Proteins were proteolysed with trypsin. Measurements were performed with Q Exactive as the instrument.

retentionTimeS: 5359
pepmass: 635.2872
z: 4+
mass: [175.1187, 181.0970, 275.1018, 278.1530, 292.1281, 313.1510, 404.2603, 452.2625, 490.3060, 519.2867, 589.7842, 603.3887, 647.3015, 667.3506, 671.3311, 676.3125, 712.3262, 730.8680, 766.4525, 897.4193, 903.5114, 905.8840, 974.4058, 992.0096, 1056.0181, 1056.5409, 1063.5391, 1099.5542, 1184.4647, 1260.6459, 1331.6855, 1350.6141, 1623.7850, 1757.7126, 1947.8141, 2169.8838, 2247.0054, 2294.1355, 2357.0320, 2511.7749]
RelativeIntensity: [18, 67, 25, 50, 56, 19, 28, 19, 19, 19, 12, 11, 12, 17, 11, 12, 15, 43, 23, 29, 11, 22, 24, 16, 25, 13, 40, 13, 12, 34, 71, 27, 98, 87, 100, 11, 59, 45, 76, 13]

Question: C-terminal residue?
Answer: Residue: lysine (K).

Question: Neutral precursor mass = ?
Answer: M = (m/z − 1.00728) × 4 = 2537.120 Da.

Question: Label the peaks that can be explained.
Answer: 278.1530 is y2 | 490.3060 is y4 | 603.3887 is y5 | 766.4525 is y6 | 903.5114 is y7 | 452.2625 is y7(2+) | 1063.5391 is y8 | 589.7842 is y9(2+) | 647.3015 is y10(2+) | 1350.6141 is y11 | 905.8840 is y15(2+) | 1947.8141 is y16 | 974.4058 is y16(2+) | 2247.0054 is y19 | 292.1281 is b2 | 2357.0320 is y20-H2O | 275.1018 is b2-NH3

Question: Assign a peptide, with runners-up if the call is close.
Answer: YQLSVHESDEGN[+0.9840]DC[+57.0215]HYLLVMK
Chance of being right: 98%
Close rivals: none found

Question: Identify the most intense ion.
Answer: The signal at m/z 1947.8141 corresponds to y16, namely the last 16 residues (HESDEGNDCHYLLVMK), charge 1+.